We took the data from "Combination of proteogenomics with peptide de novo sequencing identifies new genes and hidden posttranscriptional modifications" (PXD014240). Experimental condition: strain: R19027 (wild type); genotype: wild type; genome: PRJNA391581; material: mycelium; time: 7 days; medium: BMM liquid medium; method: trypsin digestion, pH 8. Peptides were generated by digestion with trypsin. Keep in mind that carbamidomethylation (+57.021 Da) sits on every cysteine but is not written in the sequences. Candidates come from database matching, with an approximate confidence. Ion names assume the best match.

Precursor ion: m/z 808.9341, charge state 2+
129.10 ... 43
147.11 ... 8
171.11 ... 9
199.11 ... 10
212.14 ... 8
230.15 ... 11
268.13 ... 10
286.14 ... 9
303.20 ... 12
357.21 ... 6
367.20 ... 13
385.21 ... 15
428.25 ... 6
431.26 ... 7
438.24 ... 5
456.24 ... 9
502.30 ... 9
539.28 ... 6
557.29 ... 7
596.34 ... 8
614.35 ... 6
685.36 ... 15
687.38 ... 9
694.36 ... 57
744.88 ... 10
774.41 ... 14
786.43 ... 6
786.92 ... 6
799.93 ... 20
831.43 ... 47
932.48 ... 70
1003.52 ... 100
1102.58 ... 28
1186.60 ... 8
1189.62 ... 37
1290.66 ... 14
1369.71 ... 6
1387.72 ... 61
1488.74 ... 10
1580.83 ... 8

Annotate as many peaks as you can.
1003.52 y11, 932.48 y10, 1387.72 y15, 694.36 y15++, 831.43 y9, 129.10 y1-H2O, 1189.62 y13, 1102.58 y12, 799.93 precursor-H2O++, 685.36 y15-H2O++, 385.21 b8-NH3++, 774.41 y8, 1290.66 y14, 303.20 y3, 230.15 b2, 268.13 internal PTS-H2O, 199.11 internal TP, 1488.74 y16, 744.88 y16++, 456.24 internal PTSVA, 502.30 y5, 687.38 y7, 286.14 internal PTS, 171.11 internal VA, 147.11 y1, 596.34 b6-H2O, 212.14 b2-H2O, 1186.60 b13, 431.26 y4, 1369.71 y15-H2O, 614.35 b6, 786.43 b8, 428.25 b4

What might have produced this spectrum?
KTPTSVATGSGQAQGVK
Estimated probability: 99%
Other possibilities: none close

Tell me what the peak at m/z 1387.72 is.
The signal at m/z 1387.72 corresponds to y15, namely the last 15 residues (PTSVATGSGQAQGVK), charge 1+.

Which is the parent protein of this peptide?
Uncharacterized protein (SMACR_07351, A0A8S8ZNR5), residues 643 to 659.